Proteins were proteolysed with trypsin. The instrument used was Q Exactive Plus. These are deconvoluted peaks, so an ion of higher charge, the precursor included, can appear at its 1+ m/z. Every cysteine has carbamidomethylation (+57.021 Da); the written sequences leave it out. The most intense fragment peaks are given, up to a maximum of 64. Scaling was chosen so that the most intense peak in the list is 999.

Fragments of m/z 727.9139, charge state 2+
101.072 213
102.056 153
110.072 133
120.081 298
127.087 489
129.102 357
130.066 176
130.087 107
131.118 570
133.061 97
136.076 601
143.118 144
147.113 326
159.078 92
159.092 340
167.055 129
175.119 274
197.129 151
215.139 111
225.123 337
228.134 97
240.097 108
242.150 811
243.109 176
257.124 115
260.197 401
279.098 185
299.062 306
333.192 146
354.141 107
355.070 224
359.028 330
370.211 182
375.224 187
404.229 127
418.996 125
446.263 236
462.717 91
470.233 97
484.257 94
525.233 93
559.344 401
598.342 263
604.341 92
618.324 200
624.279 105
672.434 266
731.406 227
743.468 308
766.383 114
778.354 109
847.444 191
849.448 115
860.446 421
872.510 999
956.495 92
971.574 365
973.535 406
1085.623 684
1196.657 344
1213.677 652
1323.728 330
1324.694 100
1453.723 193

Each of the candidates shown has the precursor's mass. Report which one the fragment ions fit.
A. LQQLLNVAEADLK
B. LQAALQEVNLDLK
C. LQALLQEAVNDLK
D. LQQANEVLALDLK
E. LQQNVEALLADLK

Candidate E, LQQNVEALLADLK. Totals of matched b and y ions: 8 for A, 5 for B, 5 for C, 9 for D and 14 for E.

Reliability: confident
Assigned peaks: 147.113: y1, 260.197: y2, 375.224: y3, 446.263: y4, 559.344: y5, 672.434: y6, 743.468: y7, 872.510: y8, 971.574: y9, 1085.623: y10, 1213.677: y11, 242.150: b2, 370.211: b3, 484.257: b4, 129.102: y1-H2O, 130.087: y1-NH3, 1196.657: y11-NH3, 598.342: y11-H2O++, 1323.728: y12-H2O, 225.123: b2-NH3, 766.383: b7-NH3, 243.109: internal-QN, 257.124: internal-QQ, 101.072: Imm-Q, 102.056: Imm-E